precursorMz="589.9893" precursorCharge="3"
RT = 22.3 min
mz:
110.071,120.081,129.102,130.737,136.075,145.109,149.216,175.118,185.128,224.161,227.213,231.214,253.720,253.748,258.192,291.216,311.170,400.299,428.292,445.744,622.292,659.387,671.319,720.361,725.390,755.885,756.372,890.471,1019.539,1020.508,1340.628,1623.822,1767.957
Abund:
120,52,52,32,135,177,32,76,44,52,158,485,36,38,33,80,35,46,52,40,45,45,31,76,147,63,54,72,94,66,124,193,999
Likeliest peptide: (itraq4)-LAVSAYESGSPDRK(itraq4)
Certainty: 0.99
Other candidates: none
Formula: C71[13C]6H126N20[15N]2O25 | Precursor mass error: +3.1 ppm | Intensity explained: 26% | Cleavages seen: 8 of 13 | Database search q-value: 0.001 | Measured neutral mass: 1766.946 Da | Residues the ladder does not order: S4-Y6, S8-S10, P11-D12
Interpreted peaks: 291.216 = y1 +K(itraq4) | 224.161 = y2(2+) +R | 659.387 = y4 +PD | 890.471 = y7 +SGS | 445.744 = y7(2+) | 1019.539 = y8 +E | 720.361 = y12(2+) | 755.885 = y13(2+) +A | 258.192 = b1 +(itraq4)-L | 428.292 = b3 +AV | 400.299 = a3 | 136.075 = Y immonium | 145.109 = cleaved tag

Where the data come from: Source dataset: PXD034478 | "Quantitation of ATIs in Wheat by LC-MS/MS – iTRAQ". Species in the dataset: Triticum aestivum and Triticum turgidum subsp. durum. Sample conditions: material: wholemeal flour (grain); extract: total extractable protein (50% 1-propanol, Tris-HCl, DTT), tryptic peptides; itraq mix: control cultivar (114, 116) and ATI-silenced line (115, 117). Cleavage enzyme: trypsin. Mass spectrometer: Q Exactive HF.